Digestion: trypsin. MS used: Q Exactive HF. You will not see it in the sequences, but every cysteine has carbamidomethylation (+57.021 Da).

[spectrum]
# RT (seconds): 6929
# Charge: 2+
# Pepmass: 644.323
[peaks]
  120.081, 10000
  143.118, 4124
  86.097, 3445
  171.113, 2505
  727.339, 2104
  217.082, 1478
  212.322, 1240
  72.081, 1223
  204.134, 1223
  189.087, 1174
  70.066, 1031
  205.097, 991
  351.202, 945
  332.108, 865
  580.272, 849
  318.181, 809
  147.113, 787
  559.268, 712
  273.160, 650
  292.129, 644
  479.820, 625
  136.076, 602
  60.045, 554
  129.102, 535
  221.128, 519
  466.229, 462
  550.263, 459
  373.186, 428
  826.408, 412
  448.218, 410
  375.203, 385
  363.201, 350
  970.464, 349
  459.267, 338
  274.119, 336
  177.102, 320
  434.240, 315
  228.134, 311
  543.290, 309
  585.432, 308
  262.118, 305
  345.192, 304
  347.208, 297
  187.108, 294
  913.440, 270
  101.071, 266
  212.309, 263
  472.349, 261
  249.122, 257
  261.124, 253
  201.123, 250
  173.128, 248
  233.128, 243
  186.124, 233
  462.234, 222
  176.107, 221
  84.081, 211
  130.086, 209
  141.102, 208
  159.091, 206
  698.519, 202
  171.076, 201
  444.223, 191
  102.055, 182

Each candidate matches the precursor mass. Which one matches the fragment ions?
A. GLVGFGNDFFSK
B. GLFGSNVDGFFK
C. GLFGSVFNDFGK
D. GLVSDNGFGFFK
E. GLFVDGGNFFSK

C: GLFGSVFNDFGK. Matches (b and y ions) = 3 for A, 9 for B, 14 for C, 3 for D and 5 for E.

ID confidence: 99%
Peaks accounted for: 147.113 -> y1 | 204.134 -> y2 | 351.202 -> y3 | 466.229 -> y4 | 580.272 -> y5 | 727.339 -> y6 | 826.408 -> y7 | 913.440 -> y8 | 970.464 -> y9 | 559.268 -> y10^2 | 171.113 -> b2 | 318.181 -> b3 | 375.203 -> b4 | 462.234 -> b5 | 129.102 -> y1-H2O | 130.086 -> y1-NH3 | 186.124 -> y2-H2O | 187.108 -> y2-NH3 | 448.218 -> y4-H2O | 550.263 -> y10-H2O^2 | 444.223 -> b5-H2O | 543.290 -> b6-H2O | 143.118 -> a2 | 347.208 -> a4 | 434.240 -> a5 | 177.102 -> internal FG-CO | 205.097 -> internal FG | 262.118 -> internal FN | 274.119 -> internal FGS-H2O | 292.129 -> internal FGS | 60.045 -> immonium S | 72.081 -> immonium V | 84.081 -> immonium K-NH3 | 86.097 -> immonium L/I | 120.081 -> immonium F